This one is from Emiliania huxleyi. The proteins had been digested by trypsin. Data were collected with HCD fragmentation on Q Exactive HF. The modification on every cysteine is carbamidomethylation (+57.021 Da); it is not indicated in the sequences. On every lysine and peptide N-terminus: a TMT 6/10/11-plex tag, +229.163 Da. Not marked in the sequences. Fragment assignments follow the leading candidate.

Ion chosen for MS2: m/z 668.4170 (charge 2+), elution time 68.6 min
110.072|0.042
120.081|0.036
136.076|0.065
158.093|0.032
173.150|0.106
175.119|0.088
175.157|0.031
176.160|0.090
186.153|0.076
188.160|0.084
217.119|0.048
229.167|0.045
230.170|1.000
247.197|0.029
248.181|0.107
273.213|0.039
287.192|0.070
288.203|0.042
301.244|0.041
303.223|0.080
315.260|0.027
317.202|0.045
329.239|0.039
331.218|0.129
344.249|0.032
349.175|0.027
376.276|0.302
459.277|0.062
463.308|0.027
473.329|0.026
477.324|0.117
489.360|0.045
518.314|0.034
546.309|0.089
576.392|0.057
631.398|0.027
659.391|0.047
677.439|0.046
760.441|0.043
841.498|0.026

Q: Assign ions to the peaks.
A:
230.170 tag ion
303.223 a1
331.218 b1
376.276 y1
459.277 b2
477.324 y2
518.314 a3
546.309 b3
576.392 y3
631.398 a4
659.391 b4
677.439 y4
760.441 b5
841.498 b6-H2O

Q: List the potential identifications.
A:
* TQSLTVTK - 99%

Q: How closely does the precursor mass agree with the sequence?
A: Calc. m/z 668.4160, error +1.4 ppm.